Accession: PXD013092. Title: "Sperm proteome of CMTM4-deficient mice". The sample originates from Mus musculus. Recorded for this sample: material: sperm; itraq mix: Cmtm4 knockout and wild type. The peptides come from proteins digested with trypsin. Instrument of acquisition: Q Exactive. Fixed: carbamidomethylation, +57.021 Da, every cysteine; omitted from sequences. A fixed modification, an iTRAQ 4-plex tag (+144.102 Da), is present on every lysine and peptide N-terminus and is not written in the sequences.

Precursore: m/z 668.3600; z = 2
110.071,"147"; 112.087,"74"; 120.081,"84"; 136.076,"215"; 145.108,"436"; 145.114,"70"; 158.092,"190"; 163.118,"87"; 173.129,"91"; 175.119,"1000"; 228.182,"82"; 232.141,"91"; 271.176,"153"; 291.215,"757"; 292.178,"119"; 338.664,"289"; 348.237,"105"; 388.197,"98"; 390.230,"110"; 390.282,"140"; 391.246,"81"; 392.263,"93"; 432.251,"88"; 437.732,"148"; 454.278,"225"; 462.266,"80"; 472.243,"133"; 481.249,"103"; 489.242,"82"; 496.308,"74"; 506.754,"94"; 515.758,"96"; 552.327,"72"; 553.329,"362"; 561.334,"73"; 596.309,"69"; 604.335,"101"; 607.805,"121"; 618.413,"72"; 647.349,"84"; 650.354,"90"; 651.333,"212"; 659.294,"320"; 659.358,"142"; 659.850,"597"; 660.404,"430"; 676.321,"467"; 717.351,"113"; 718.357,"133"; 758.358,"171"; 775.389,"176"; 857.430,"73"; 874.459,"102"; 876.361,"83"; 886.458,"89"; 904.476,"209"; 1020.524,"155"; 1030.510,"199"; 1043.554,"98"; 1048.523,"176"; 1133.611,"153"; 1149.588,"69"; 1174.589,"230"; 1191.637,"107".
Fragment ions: R-NH3 immonium = 112.087; tag ion = 145.108; y1-NH3 = 158.092; y1 = 175.119; y2-NH3 = 271.176; b5 2+ = 388.197; b2 = 432.251; b6 2+ = 437.732; y4 = 462.266; b7-H2O 2+ = 472.243; b7 2+ = 481.249; b8-H2O 2+ = 515.758; y5 = 561.334; b4-NH3 = 659.294; precursor-H2O 2+ = 659.358; precursor-NH3 2+ = 659.850; y6 = 660.404; b4 = 676.321; b5-NH3 = 758.358; b5 = 775.389; b6-NH3 = 857.430; b6 = 874.459; y8-H2O = 886.458; y8 = 904.476; a8 = 1020.524; b8-H2O = 1030.510; y9-NH3 = 1043.554; b8 = 1048.523
Sequence: MREDVVSSIR
Confidence in the match: 0.99
Modifications: only the fixed ones | Formula: C52[13C]3H98N17[15N]O18S | Monoisotopic mass: 1334.7098 Da | Intensity explained: 54% | Source protein: Mitochondrial import receptor subunit TOM5 homolog (Tomm5, B1AXP6) | Residues: 20-29 | Organism: Mus musculus | Order not shown by the fragments: M1-R2, E3-D4